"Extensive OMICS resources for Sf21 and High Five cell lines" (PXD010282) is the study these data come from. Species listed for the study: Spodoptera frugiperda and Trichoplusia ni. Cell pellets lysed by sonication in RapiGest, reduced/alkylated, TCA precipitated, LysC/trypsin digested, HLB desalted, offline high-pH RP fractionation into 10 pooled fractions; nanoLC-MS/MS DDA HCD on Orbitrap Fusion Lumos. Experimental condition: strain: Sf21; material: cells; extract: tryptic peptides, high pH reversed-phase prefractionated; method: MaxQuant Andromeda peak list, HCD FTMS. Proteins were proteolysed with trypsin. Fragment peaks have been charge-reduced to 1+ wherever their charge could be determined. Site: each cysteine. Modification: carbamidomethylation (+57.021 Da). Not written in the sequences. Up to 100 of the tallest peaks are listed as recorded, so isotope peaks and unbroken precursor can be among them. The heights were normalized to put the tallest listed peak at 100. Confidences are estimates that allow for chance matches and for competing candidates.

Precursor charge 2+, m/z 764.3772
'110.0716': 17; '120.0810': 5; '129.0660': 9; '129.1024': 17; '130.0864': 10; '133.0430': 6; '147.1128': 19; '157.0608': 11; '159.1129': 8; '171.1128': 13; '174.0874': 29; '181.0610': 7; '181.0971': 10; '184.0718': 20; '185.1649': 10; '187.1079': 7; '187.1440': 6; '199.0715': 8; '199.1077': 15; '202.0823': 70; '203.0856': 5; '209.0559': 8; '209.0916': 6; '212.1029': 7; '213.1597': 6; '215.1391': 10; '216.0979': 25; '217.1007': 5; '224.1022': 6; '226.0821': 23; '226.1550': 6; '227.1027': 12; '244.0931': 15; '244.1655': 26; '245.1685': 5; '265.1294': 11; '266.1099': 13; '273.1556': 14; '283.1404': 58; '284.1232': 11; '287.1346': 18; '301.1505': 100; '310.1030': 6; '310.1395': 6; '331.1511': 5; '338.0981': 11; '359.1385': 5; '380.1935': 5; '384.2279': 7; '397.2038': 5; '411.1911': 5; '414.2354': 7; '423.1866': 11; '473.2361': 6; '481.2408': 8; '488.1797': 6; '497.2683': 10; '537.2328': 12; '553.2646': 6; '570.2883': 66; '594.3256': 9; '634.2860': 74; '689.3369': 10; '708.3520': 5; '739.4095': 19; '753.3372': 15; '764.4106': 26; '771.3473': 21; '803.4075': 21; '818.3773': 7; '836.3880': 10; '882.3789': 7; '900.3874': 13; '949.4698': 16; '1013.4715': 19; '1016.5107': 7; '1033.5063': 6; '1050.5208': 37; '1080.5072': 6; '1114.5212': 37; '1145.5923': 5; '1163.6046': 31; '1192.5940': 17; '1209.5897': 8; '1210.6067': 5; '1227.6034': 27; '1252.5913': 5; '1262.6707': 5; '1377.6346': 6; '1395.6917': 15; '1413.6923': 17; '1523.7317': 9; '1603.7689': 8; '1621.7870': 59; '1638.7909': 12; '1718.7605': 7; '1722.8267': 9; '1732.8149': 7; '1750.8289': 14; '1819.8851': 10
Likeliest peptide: NSVLTLEHPNM[Oxidation]EK
Estimated probability: 99%
Modified residues: oxidation on M11; Molecular formula: C64H106N18O23S; Theoretical neutral mass: 1526.7399 Da; Mass error: -0.0 ppm
Assigned peaks:
* 147.11 = y_1
* 423.19 = y_3
* 537.23 = y_4
* 634.29 = y_5
* 771.35 = y_6
* 900.39 = y_7
* 1013.47 = y_8
* 1114.52 = y_9
* 1227.60 = y_10
* 1413.69 = y_12
* 202.08 = b_2
* 301.15 = b_3
* 414.24 = b_4
* 1252.59 = b_11
* 129.10 = y_1-H2O
* 130.09 = y_1-NH3
* 473.24 = y_4-CH4SO
* 570.29 = y_5-CH4SO
* 753.34 = y_6-H2O
* 836.39 = y_7-CH4SO
* 882.38 = y_7-H2O
* 949.47 = y_8-CH4SO
* 1050.52 = y_9-CH4SO
* 1163.60 = y_10-CH4SO
* 1209.59 = y_10-H2O
* 1262.67 = y_11-CH4SO
* 1395.69 = y_12-H2O
* 184.07 = b_2-H2O
* 283.14 = b_3-H2O
* 284.12 = b_3-NH3
* 397.20 = b_4-NH3
* 497.27 = b_5-H2O
* 174.09 = a_2
* 273.16 = a_3
* 159.11 = int. SV-CO
* 185.16 = int. VL-CO
* 187.11 = int. SV
* 187.14 = int. LT-CO
* 212.10 = int. PN
* 213.16 = int. VL
* 215.14 = int. LT
* 359.14 = int. PNM[Oxidation]
* 380.19 = int. LEH
* 481.24 = int. TLEH
* 488.18 = int. PNM[Oxidation]E
* 110.07 = immonium H
* 203.09 = b_2 M+1